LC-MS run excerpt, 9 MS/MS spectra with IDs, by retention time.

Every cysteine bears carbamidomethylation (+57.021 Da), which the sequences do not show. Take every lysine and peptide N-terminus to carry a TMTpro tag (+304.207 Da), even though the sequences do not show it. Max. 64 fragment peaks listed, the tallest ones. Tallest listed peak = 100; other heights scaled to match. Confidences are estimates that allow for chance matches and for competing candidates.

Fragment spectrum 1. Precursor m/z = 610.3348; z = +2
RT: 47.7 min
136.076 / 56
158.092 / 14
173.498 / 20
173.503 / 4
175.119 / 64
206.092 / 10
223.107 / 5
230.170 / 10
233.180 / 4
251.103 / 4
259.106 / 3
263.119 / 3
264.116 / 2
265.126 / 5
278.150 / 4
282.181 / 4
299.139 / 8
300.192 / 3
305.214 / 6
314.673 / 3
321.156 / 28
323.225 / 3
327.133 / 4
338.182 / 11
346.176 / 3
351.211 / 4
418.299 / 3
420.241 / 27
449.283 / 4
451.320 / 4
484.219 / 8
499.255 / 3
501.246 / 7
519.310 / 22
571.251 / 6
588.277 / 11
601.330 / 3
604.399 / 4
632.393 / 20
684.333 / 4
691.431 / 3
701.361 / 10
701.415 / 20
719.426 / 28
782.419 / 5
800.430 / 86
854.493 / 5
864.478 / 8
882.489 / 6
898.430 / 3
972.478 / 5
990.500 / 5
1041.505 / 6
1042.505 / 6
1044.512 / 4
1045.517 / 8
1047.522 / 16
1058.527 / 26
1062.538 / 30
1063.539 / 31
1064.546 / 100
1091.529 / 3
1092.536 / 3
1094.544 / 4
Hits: {"DVLSYYR": "99%"}
Annotated peaks:
136.076 / 56 immonium Y
158.092 / 14 y1-17
173.498 / 20 unknown
173.503 / 4 unknown
175.119 / 64 y1
206.092 / 10 unknown
223.107 / 5 internal-SY-28
230.170 / 10 unknown
233.180 / 4 unknown
251.103 / 4 internal-SY
259.106 / 3 unknown
263.119 / 3 unknown
264.116 / 2 unknown
265.126 / 5 unknown
278.150 / 4 unknown
282.181 / 4 internal-VLS-18
299.139 / 8 internal-YY-28
300.192 / 3 internal-VLS
305.214 / 6 cleaved tag
314.673 / 3 unknown
321.156 / 28 y2-17
323.225 / 3 unknown
327.133 / 4 internal-YY
338.182 / 11 y2
346.176 / 3 unknown
351.211 / 4 unknown
418.299 / 3 unknown
420.241 / 27 b1
449.283 / 4 unknown
451.320 / 4 unknown
484.219 / 8 y3-17
499.255 / 3 unknown
501.246 / 7 y3
519.310 / 22 b2
571.251 / 6 y4-17
588.277 / 11 y4
601.330 / 3 precursor-18(2+)
604.399 / 4 a3
632.393 / 20 b3
684.333 / 4 y5-17
691.431 / 3 a4
701.361 / 10 y5
701.415 / 20 b4-18
719.426 / 28 b4
782.419 / 5 y6-18
800.430 / 86 y6
854.493 / 5 a5
864.478 / 8 b5-18
882.489 / 6 b5
898.430 / 3 unknown
972.478 / 5 unknown
990.500 / 5 unknown
1041.505 / 6 unknown
1042.505 / 6 unknown
1044.512 / 4 unknown
1045.517 / 8 unknown
1047.522 / 16 unknown
1058.527 / 26 unknown
1062.538 / 30 unknown
1063.539 / 31 unknown
1064.546 / 100 unknown
1091.529 / 3 unknown
1092.536 / 3 unknown
1094.544 / 4 unknown

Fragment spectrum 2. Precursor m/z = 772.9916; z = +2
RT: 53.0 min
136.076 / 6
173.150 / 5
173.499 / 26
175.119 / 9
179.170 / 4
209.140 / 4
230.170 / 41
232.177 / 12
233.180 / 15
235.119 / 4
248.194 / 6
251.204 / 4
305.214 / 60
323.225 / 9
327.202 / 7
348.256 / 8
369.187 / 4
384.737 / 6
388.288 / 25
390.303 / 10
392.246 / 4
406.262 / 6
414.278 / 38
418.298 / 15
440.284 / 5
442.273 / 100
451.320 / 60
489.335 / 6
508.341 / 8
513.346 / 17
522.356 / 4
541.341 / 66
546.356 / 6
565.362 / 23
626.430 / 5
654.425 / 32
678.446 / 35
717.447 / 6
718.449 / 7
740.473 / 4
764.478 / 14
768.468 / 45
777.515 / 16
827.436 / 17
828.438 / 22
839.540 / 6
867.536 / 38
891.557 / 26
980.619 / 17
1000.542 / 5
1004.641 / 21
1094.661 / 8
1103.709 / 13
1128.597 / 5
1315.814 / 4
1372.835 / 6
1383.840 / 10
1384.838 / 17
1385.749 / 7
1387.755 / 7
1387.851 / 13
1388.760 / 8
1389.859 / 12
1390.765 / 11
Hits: {"HVLNVLNK": "99%"}
Annotated peaks:
136.076 / 6 unknown
173.150 / 5 unknown
173.499 / 26 unknown
175.119 / 9 unknown
179.170 / 4 unknown
209.140 / 4 unknown
230.170 / 41 unknown
232.177 / 12 unknown
233.180 / 15 unknown
235.119 / 4 unknown
248.194 / 6 unknown
251.204 / 4 unknown
305.214 / 60 cleaved tag
323.225 / 9 unknown
327.202 / 7 internal-VLN
348.256 / 8 unknown
369.187 / 4 unknown
384.737 / 6 b4(2+)
388.288 / 25 unknown
390.303 / 10 unknown
392.246 / 4 unknown
406.262 / 6 unknown
414.278 / 38 a1
418.298 / 15 unknown
440.284 / 5 internal-LNVL
442.273 / 100 b1
451.320 / 60 y1
489.335 / 6 unknown
508.341 / 8 unknown
513.346 / 17 a2
522.356 / 4 unknown
541.341 / 66 b2
546.356 / 6 unknown
565.362 / 23 y2
626.430 / 5 a3
654.425 / 32 b3
678.446 / 35 y3
717.447 / 6 unknown
718.449 / 7 unknown
740.473 / 4 a4
764.478 / 14 precursor-17(2+)
768.468 / 45 b4
777.515 / 16 y4
827.436 / 17 unknown
828.438 / 22 unknown
839.540 / 6 a5
867.536 / 38 b5
891.557 / 26 y5
980.619 / 17 b6
1000.542 / 5 unknown
1004.641 / 21 y6
1094.661 / 8 b7
1103.709 / 13 y7
1128.597 / 5 unknown
1315.814 / 4 unknown
1372.835 / 6 unknown
1383.840 / 10 unknown
1384.838 / 17 unknown
1385.749 / 7 unknown
1387.755 / 7 unknown
1387.851 / 13 unknown
1388.760 / 8 unknown
1389.859 / 12 unknown
1390.765 / 11 unknown

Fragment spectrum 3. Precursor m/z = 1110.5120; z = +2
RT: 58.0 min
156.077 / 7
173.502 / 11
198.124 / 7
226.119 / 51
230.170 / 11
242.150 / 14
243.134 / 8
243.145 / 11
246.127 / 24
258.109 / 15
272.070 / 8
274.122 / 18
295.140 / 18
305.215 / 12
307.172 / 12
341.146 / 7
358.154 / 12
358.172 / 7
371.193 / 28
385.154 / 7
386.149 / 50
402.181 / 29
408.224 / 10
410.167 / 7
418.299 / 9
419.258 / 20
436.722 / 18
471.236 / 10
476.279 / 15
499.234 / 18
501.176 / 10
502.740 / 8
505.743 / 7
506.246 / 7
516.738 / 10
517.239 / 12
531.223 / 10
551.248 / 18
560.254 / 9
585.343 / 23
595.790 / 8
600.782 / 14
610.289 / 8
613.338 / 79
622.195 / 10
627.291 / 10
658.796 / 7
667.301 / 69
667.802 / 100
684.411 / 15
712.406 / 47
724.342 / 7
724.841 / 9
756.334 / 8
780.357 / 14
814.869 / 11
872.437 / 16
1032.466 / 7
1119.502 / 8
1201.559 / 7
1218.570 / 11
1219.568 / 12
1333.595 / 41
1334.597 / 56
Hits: {"NGHVCCSVDPQCLQEL": "99%"}
Annotated peaks:
156.077 / 7 unknown
173.502 / 11 unknown
198.124 / 7 unknown
226.119 / 51 unknown
230.170 / 11 unknown
242.150 / 14 unknown
243.134 / 8 y2-18
243.145 / 11 unknown
246.127 / 24 unknown
258.109 / 15 unknown
272.070 / 8 unknown
274.122 / 18 unknown
295.140 / 18 unknown
305.215 / 12 cleaved tag
307.172 / 12 unknown
341.146 / 7 internal-DPQ
358.154 / 12 unknown
358.172 / 7 unknown
371.193 / 28 y3-18
385.154 / 7 unknown
386.149 / 50 internal-PQC
402.181 / 29 internal-QCL
408.224 / 10 unknown
410.167 / 7 unknown
418.299 / 9 unknown
419.258 / 20 b1
436.722 / 18 unknown
471.236 / 10 unknown
476.279 / 15 b2
499.234 / 18 internal-PQCL
501.176 / 10 internal-DPQC
502.740 / 8 unknown
505.743 / 7 unknown
506.246 / 7 unknown
516.738 / 10 unknown
517.239 / 12 unknown
531.223 / 10 internal-CLQE
551.248 / 18 unknown
560.254 / 9 unknown
585.343 / 23 a3
595.790 / 8 unknown
600.782 / 14 b8-18(2+)
610.289 / 8 unknown
613.338 / 79 b3
622.195 / 10 unknown
627.291 / 10 internal-PQCLQ
658.796 / 7 unknown
667.301 / 69 b9(2+)
667.802 / 100 b9(2+) isotope
684.411 / 15 a4
712.406 / 47 b4
724.342 / 7 unknown
724.841 / 9 unknown
756.334 / 8 internal-PQCLQE
780.357 / 14 unknown
814.869 / 11 unknown
872.437 / 16 b5
1032.466 / 7 b6
1119.502 / 8 b7
1201.559 / 7 unknown
1218.570 / 11 b8
1219.568 / 12 b8 isotope
1333.595 / 41 b9
1334.597 / 56 b9 isotope

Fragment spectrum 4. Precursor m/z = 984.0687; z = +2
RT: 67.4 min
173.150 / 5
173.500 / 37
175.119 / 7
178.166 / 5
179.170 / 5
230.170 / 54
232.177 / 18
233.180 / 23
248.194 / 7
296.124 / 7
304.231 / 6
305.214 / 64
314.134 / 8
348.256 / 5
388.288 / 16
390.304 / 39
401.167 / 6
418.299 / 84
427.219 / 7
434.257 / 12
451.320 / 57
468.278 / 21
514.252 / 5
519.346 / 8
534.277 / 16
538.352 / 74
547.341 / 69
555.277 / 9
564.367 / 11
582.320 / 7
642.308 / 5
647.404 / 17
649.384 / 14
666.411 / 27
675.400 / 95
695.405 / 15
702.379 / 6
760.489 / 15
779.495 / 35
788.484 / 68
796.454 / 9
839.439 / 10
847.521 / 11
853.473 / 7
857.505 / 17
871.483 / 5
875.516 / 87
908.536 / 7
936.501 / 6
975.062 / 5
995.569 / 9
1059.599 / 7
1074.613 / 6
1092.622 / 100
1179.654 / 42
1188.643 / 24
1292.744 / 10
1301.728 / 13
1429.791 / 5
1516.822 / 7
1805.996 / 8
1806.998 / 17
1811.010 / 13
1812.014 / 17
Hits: {"LEQLSPSELQSK": "99%"}
Annotated peaks:
173.150 / 5 unknown
173.500 / 37 unknown
175.119 / 7 unknown
178.166 / 5 unknown
179.170 / 5 unknown
230.170 / 54 unknown
232.177 / 18 unknown
233.180 / 23 unknown
248.194 / 7 unknown
296.124 / 7 internal-PSE-18
304.231 / 6 unknown
305.214 / 64 cleaved tag
314.134 / 8 internal-PSE
348.256 / 5 unknown
388.288 / 16 unknown
390.304 / 39 a1
401.167 / 6 internal-SPSE
418.299 / 84 b1
427.219 / 7 internal-PSEL
434.257 / 12 unknown
451.320 / 57 y1
468.278 / 21 unknown
514.252 / 5 unknown
519.346 / 8 a2
534.277 / 16 unknown
538.352 / 74 y2
547.341 / 69 b2
555.277 / 9 internal-PSELQ
564.367 / 11 unknown
582.320 / 7 unknown
642.308 / 5 internal-PSELQS
647.404 / 17 a3
649.384 / 14 y3-17
666.411 / 27 y3
675.400 / 95 b3
695.405 / 15 unknown
702.379 / 6 unknown
760.489 / 15 a4
779.495 / 35 y4
788.484 / 68 b4
796.454 / 9 unknown
839.439 / 10 unknown
847.521 / 11 a5
853.473 / 7 unknown
857.505 / 17 b5-18
871.483 / 5 unknown
875.516 / 87 b5
908.536 / 7 y5
936.501 / 6 unknown
975.062 / 5 precursor-18(2+)
995.569 / 9 y6
1059.599 / 7 b7
1074.613 / 6 y7-18
1092.622 / 100 y7
1179.654 / 42 y8
1188.643 / 24 b8
1292.744 / 10 y9
1301.728 / 13 b9
1429.791 / 5 b10
1516.822 / 7 b11
1805.996 / 8 unknown
1806.998 / 17 unknown
1811.010 / 13 unknown
1812.014 / 17 unknown

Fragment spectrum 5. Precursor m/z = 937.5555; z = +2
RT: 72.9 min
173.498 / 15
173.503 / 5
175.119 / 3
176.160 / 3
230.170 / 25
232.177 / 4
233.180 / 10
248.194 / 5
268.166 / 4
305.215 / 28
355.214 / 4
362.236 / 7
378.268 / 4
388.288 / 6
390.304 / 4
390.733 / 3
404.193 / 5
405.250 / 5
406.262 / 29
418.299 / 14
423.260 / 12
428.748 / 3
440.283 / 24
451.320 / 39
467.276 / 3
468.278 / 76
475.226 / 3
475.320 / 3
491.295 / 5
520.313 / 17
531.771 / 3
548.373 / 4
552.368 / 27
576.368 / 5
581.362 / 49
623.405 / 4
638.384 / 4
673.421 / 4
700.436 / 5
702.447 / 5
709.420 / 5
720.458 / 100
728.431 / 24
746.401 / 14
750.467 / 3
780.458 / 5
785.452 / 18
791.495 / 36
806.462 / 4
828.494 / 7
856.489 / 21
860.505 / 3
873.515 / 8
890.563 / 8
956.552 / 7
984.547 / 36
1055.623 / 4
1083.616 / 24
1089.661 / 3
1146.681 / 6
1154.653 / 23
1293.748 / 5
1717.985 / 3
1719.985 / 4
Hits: {"YIFGAQVAPATK": "99%"}
Annotated peaks:
173.498 / 15 unknown
173.503 / 5 unknown
175.119 / 3 unknown
176.160 / 3 unknown
230.170 / 25 unknown
232.177 / 4 unknown
233.180 / 10 unknown
248.194 / 5 unknown
268.166 / 4 internal-VAP
305.215 / 28 cleaved tag
355.214 / 4 unknown
362.236 / 7 unknown
378.268 / 4 unknown
388.288 / 6 unknown
390.304 / 4 unknown
390.733 / 3 unknown
404.193 / 5 internal-FGAQ
405.250 / 5 unknown
406.262 / 29 unknown
418.299 / 14 unknown
423.260 / 12 unknown
428.748 / 3 unknown
440.283 / 24 a1
451.320 / 39 y1
467.276 / 3 unknown
468.278 / 76 b1
475.226 / 3 unknown
475.320 / 3 unknown
491.295 / 5 unknown
520.313 / 17 unknown
531.771 / 3 unknown
548.373 / 4 unknown
552.368 / 27 y2
576.368 / 5 unknown
581.362 / 49 b2
623.405 / 4 y3
638.384 / 4 unknown
673.421 / 4 unknown
700.436 / 5 a3
702.447 / 5 y4-18
709.420 / 5 unknown
720.458 / 100 y4
728.431 / 24 b3
746.401 / 14 unknown
750.467 / 3 unknown
780.458 / 5 unknown
785.452 / 18 b4
791.495 / 36 y5
806.462 / 4 unknown
828.494 / 7 a5
856.489 / 21 b5
860.505 / 3 unknown
873.515 / 8 unknown
890.563 / 8 y6
956.552 / 7 a6
984.547 / 36 b6
1055.623 / 4 a7
1083.616 / 24 b7
1089.661 / 3 y8
1146.681 / 6 y9
1154.653 / 23 b8
1293.748 / 5 y10
1717.985 / 3 unknown
1719.985 / 4 unknown

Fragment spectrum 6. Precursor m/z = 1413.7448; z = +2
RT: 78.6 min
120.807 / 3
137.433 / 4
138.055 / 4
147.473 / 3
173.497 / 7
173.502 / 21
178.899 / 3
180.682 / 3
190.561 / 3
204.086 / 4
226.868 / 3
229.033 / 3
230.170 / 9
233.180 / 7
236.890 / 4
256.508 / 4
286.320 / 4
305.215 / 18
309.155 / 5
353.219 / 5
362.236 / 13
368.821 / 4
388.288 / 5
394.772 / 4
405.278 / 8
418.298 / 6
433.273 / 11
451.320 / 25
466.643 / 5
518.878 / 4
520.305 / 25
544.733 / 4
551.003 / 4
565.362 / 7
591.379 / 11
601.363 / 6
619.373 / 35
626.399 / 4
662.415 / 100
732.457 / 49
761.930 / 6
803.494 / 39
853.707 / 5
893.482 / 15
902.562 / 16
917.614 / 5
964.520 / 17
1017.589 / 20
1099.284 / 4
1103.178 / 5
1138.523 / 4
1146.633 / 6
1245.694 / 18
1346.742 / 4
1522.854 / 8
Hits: {"GASVLAVDENGYTPALACAPNK": "99%"}
Annotated peaks:
120.807 / 3 unknown
137.433 / 4 unknown
138.055 / 4 unknown
147.473 / 3 unknown
173.497 / 7 unknown
173.502 / 21 unknown
178.899 / 3 unknown
180.682 / 3 unknown
190.561 / 3 unknown
204.086 / 4 unknown
226.868 / 3 unknown
229.033 / 3 unknown
230.170 / 9 unknown
233.180 / 7 unknown
236.890 / 4 unknown
256.508 / 4 unknown
286.320 / 4 unknown
305.215 / 18 cleaved tag
309.155 / 5 unknown
353.219 / 5 internal-PALA
362.236 / 13 b1
368.821 / 4 unknown
388.288 / 5 unknown
394.772 / 4 unknown
405.278 / 8 a2
418.298 / 6 unknown
433.273 / 11 b2
451.320 / 25 y1
466.643 / 5 unknown
518.878 / 4 unknown
520.305 / 25 b3
544.733 / 4 unknown
551.003 / 4 unknown
565.362 / 7 y2
591.379 / 11 a4
601.363 / 6 b4-18
619.373 / 35 b4
626.399 / 4 unknown
662.415 / 100 y3
732.457 / 49 b5
761.930 / 6 unknown
803.494 / 39 b6
853.707 / 5 unknown
893.482 / 15 y5
902.562 / 16 b7
917.614 / 5 unknown
964.520 / 17 y6
1017.589 / 20 b8
1099.284 / 4 unknown
1103.178 / 5 unknown
1138.523 / 4 unknown
1146.633 / 6 b9
1245.694 / 18 y9
1346.742 / 4 y10
1522.854 / 8 unknown

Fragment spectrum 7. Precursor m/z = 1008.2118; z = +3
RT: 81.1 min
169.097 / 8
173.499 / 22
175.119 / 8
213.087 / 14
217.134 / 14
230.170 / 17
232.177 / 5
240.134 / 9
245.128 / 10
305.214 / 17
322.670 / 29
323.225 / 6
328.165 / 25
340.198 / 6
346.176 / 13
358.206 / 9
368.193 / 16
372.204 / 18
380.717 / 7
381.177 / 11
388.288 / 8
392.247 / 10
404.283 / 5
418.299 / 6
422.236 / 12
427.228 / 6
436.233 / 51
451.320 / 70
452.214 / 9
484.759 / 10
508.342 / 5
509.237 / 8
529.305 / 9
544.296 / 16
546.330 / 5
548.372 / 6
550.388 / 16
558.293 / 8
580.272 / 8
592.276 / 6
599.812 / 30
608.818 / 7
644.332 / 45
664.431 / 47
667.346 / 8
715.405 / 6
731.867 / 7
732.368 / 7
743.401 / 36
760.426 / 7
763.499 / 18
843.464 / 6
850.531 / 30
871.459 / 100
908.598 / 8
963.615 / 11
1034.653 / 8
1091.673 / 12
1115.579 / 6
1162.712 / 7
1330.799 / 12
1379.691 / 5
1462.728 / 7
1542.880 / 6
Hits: {"SHDVQPFTYTPDPAAGALSVNVK": "99%"}
Annotated peaks:
169.097 / 8 internal-PA
173.499 / 22 unknown
175.119 / 8 unknown
213.087 / 14 internal-PD
217.134 / 14 internal-PF-28
230.170 / 17 unknown
232.177 / 5 unknown
240.134 / 9 internal-PAA
245.128 / 10 internal-PF
305.214 / 17 cleaved tag
322.670 / 29 b3(2+)
323.225 / 6 unknown
328.165 / 25 internal-PFT-18
340.198 / 6 unknown
346.176 / 13 internal-PFT
358.206 / 9 unknown
368.193 / 16 internal-PAAGA
372.204 / 18 b4(2+)
380.717 / 7 unknown
381.177 / 11 internal-PDPA
388.288 / 8 unknown
392.247 / 10 b1
404.283 / 5 unknown
418.299 / 6 unknown
422.236 / 12 unknown
427.228 / 6 b5-18(2+)
436.233 / 51 b5(2+)
451.320 / 70 y1
452.214 / 9 internal-PDPAA
484.759 / 10 b6(2+)
508.342 / 5 unknown
509.237 / 8 internal-PFTY
529.305 / 9 b2
544.296 / 16 unknown
546.330 / 5 unknown
548.372 / 6 unknown
550.388 / 16 y2
558.293 / 8 b7(2+)
580.272 / 8 unknown
592.276 / 6 unknown
599.812 / 30 b8-18(2+)
608.818 / 7 b8(2+)
644.332 / 45 b3
664.431 / 47 y3
667.346 / 8 unknown
715.405 / 6 a4
731.867 / 7 b10-18(2+)
732.368 / 7 b10-18(2+) isotope
743.401 / 36 b4
760.426 / 7 unknown
763.499 / 18 y4
843.464 / 6 a5
850.531 / 30 y5
871.459 / 100 b5
908.598 / 8 unknown
963.615 / 11 y6
1034.653 / 8 y7
1091.673 / 12 y8
1115.579 / 6 b7
1162.712 / 7 y9
1330.799 / 12 y11
1379.691 / 5 b9
1462.728 / 7 b10-18
1542.880 / 6 y13

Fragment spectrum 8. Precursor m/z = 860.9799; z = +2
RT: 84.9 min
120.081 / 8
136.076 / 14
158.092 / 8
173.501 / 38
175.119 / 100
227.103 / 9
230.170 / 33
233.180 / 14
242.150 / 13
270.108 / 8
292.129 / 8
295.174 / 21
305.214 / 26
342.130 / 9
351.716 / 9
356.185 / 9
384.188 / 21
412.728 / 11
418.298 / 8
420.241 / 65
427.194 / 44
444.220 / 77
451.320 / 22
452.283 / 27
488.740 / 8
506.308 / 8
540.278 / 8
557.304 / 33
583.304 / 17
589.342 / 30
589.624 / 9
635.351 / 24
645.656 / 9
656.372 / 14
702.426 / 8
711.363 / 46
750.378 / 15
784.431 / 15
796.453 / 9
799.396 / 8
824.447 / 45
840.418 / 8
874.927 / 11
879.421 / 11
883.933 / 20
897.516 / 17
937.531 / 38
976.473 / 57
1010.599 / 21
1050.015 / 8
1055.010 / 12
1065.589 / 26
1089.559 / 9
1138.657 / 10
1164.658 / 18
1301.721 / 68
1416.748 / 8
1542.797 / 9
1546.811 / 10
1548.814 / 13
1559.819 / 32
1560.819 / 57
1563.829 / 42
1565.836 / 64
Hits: {"DYQLLQVLPGDR": "99%"}
Annotated peaks:
120.081 / 8 unknown
136.076 / 14 immonium Y
158.092 / 8 y1-17
173.501 / 38 unknown
175.119 / 100 y1
227.103 / 9 unknown
230.170 / 33 unknown
233.180 / 14 unknown
242.150 / 13 internal-QL
270.108 / 8 internal-PGD
292.129 / 8 internal-YQ
295.174 / 21 unknown
305.214 / 26 cleaved tag
342.130 / 9 unknown
351.716 / 9 unknown
356.185 / 9 unknown
384.188 / 21 unknown
412.728 / 11 unknown
418.298 / 8 unknown
420.241 / 65 b1
427.194 / 44 y4-17
444.220 / 77 y4
451.320 / 22 unknown
452.283 / 27 unknown
488.740 / 8 unknown
506.308 / 8 unknown
540.278 / 8 y5-17
557.304 / 33 y5
583.304 / 17 b2
589.342 / 30 unknown
589.624 / 9 unknown
635.351 / 24 unknown
645.656 / 9 unknown
656.372 / 14 y6
702.426 / 8 unknown
711.363 / 46 b3
750.378 / 15 unknown
784.431 / 15 y7
796.453 / 9 a4
799.396 / 8 unknown
824.447 / 45 b4
840.418 / 8 unknown
874.927 / 11 unknown
879.421 / 11 unknown
883.933 / 20 unknown
897.516 / 17 y8
937.531 / 38 b5
976.473 / 57 unknown
1010.599 / 21 y9
1050.015 / 8 unknown
1055.010 / 12 unknown
1065.589 / 26 b6
1089.559 / 9 unknown
1138.657 / 10 y10
1164.658 / 18 b7
1301.721 / 68 y11
1416.748 / 8 unknown
1542.797 / 9 unknown
1546.811 / 10 unknown
1548.814 / 13 unknown
1559.819 / 32 unknown
1560.819 / 57 unknown
1563.829 / 42 unknown
1565.836 / 64 unknown

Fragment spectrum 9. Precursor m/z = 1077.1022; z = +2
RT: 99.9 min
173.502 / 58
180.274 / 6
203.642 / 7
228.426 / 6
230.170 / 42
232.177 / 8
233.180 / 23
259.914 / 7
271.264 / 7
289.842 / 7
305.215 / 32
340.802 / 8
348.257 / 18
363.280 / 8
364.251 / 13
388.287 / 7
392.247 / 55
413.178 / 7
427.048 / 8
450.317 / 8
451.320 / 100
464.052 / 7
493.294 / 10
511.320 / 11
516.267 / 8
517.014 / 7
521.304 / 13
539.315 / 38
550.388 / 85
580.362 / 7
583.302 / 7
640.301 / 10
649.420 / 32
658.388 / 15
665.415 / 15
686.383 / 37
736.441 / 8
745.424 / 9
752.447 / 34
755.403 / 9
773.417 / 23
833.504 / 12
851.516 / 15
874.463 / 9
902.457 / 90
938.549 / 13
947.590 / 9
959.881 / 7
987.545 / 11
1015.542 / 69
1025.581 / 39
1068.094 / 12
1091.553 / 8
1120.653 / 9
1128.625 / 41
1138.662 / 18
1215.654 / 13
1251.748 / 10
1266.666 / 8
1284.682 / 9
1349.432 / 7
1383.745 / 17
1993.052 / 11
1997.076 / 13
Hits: {"SFFSEIISSVSDVK": "99%"}
Annotated peaks:
173.502 / 58 unknown
180.274 / 6 unknown
203.642 / 7 unknown
228.426 / 6 unknown
230.170 / 42 unknown
232.177 / 8 unknown
233.180 / 23 unknown
259.914 / 7 unknown
271.264 / 7 unknown
289.842 / 7 unknown
305.215 / 32 cleaved tag
340.802 / 8 unknown
348.257 / 18 unknown
363.280 / 8 unknown
364.251 / 13 a1
388.287 / 7 unknown
392.247 / 55 b1
413.178 / 7 unknown
427.048 / 8 unknown
450.317 / 8 unknown
451.320 / 100 y1
464.052 / 7 unknown
493.294 / 10 unknown
511.320 / 11 a2
516.267 / 8 unknown
517.014 / 7 unknown
521.304 / 13 b2-18
539.315 / 38 b2
550.388 / 85 y2
580.362 / 7 unknown
583.302 / 7 unknown
640.301 / 10 unknown
649.420 / 32 unknown
658.388 / 15 a3
665.415 / 15 y3
686.383 / 37 b3
736.441 / 8 unknown
745.424 / 9 a4
752.447 / 34 y4
755.403 / 9 b4-18
773.417 / 23 b4
833.504 / 12 y5-18
851.516 / 15 y5
874.463 / 9 a5
902.457 / 90 b5
938.549 / 13 y6
947.590 / 9 unknown
959.881 / 7 unknown
987.545 / 11 a6
1015.542 / 69 b6
1025.581 / 39 y7
1068.094 / 12 precursor-18(2+)
1091.553 / 8 unknown
1120.653 / 9 y8-18
1128.625 / 41 b7
1138.662 / 18 y8
1215.654 / 13 b8
1251.748 / 10 y9
1266.666 / 8 unknown
1284.682 / 9 b9-18
1349.432 / 7 unknown
1383.745 / 17 b10-18
1993.052 / 11 unknown
1997.076 / 13 unknown

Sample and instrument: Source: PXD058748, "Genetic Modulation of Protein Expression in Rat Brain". Organism(s): Rattus norvegicus. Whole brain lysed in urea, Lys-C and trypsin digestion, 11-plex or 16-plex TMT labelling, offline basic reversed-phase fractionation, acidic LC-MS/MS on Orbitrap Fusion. The sample: material: whole brain. Proteins were subjected to digestion with trypsin. MS2 spectra: HCD, acquired on Orbitrap Fusion.